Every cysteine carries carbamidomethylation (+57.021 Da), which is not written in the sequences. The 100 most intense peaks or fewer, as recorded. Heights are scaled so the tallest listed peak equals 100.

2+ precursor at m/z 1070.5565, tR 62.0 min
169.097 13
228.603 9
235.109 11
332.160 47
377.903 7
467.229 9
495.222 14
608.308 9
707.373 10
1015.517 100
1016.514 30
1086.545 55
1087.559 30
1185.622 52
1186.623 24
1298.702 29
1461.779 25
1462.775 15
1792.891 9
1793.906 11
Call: YALPAYYIVAPAEASSNLAR
Confidence: 90%
Runners-up: none found
PTMs: none | Formula: C99H150N24O29 | Theoretical neutral mass: 2139.1001 Da | Intensity explained: 89% | Bond coverage: 7 of 19 | Taxon: Caulobacter vibrioides | Order taken from the database: Y1-A2, P4-Y6, P11-R20
Peak annotations: y10 at 1015.517, y11 at 1086.545, y12 at 1185.622, y13 at 1298.702, y14 at 1461.779, y17 at 1792.891, b2 at 235.109, int PA at 169.097, int PAY at 332.160, int PAYY at 495.222, int PAYYI at 608.308, int PAYYIV at 707.373, y10 M+1 at 1016.514, y12 M+1 at 1186.623, y14 M+1 at 1462.775, y17 M+1 at 1793.906

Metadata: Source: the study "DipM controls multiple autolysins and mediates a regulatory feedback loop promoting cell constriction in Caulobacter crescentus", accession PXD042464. Species sampled: Caulobacter vibrioides. Recorded for this sample: strain: NA1000 derivative; material: cells; extract: anti-FLAG co-immunoprecipitation after formaldehyde crosslinking. Proteins were subjected to digestion with trypsin. MS instrument: Q Exactive Plus | fragmentation: HCD.